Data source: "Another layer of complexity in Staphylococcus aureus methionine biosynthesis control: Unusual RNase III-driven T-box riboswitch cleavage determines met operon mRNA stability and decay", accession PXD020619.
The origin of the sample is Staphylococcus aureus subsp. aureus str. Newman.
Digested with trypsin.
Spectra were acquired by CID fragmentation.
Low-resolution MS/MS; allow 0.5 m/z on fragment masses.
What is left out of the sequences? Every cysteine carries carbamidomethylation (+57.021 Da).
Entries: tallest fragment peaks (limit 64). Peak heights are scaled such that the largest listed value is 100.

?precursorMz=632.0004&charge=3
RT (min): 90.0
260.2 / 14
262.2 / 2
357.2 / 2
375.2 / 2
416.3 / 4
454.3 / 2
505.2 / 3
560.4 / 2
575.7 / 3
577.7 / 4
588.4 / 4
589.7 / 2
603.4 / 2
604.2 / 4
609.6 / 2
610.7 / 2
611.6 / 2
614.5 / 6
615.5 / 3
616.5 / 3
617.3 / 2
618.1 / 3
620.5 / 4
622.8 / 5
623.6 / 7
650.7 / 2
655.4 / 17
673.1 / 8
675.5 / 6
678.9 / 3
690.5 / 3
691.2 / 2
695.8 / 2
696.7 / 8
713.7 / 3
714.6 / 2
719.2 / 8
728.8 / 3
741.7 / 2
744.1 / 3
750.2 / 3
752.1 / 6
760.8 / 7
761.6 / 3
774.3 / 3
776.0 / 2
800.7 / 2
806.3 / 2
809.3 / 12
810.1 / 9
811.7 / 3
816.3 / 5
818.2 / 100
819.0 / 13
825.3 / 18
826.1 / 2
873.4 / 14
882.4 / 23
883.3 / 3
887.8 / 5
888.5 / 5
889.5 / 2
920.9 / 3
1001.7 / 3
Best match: MNEQWLEHLPLKDIK
Confidence: 99%
Mods: none; Chemical formula: C86H136N22O24S; Bond coverage: 4 of 14; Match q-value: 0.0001; Source protein: Fructosamine kinase family protein (NWMN_2487, A0A0H3KF91); Residues: 1-15; Order not shown by the fragments: E3-W5, L6-D13, I14-K15
Fragment ions:
y2: 260.2
y10++: 603.4
y11++ or b11++: 696.7
b13-H2O++ or b13-NH3++: 809.3
b13++: 818.2
y13++: 825.3
y14-NH3++ or y14-H2O++: 873.4
y14++: 882.4